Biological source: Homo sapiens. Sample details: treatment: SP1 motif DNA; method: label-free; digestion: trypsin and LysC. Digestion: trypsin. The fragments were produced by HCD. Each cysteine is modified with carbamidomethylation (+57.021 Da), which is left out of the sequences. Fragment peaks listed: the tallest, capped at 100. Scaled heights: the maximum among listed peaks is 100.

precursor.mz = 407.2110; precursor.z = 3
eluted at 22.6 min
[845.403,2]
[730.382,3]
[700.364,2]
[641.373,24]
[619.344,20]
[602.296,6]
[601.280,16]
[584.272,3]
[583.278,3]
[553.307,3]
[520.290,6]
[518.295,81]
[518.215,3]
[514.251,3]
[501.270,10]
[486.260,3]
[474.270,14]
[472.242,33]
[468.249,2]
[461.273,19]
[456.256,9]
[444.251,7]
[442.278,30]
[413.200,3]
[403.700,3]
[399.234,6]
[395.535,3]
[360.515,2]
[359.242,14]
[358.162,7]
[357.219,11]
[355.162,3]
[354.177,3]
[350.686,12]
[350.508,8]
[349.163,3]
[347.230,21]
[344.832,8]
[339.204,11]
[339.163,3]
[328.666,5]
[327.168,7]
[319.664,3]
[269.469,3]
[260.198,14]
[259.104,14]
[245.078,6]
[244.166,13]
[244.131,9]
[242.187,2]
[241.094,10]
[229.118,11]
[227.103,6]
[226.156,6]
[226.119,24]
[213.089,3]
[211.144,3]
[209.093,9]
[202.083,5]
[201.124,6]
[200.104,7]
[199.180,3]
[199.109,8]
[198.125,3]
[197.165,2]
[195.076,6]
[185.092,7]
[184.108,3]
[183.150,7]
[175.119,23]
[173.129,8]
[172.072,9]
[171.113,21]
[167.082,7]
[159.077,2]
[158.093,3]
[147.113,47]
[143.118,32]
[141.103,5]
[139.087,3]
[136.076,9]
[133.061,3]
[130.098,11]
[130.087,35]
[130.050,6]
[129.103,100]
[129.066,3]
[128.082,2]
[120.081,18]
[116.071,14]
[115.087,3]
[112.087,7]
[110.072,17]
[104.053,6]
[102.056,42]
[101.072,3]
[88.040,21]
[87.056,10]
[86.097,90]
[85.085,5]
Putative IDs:
1. DKLDETGNSLK (confidence 0.99)
PTMs: none
Formula: C50H86N14O21
Bond coverage: 8 of 10
Source protein: DNA topoisomerase 2-alpha (TOP2A, P11388)
Species: Homo sapiens
Measured neutral mass: 1218.611 Da
Residues whose order the peaks leave open: D1-K2, L3-D4
Peak assignments: y1 = 147.113 | y2 = 260.198 | y3 = 347.230 | y4 = 461.273 | y5 = 518.295 | y6 = 619.344 | b2 = 244.131 | b4 = 472.242 | b5 = 601.280 | y1-H2O = 129.103 | y1-NH3 = 130.087 | y2-H2O = 242.187 | y4-NH3 = 444.251 | y5-NH3 = 501.270 | y7-H2O = 730.382 | y8-H2O = 845.403 | b2-H2O = 226.119 | b2-NH3 = 227.103 | b3-H2O = 339.204 | b5-H2O = 583.278 | a1 = 88.040 | int TG = 159.077 | int GN = 172.072 | int SL-CO = 173.129 | int SL = 201.124 | int NS = 202.083 | int LD = 229.118 | int GNS-H2O = 241.094 | int DE = 245.078 | int GNS = 259.104 | int LDE = 358.162 | int KLDE = 486.260 | immonium L/I = 86.097 | immonium N = 87.056 | immonium E = 102.056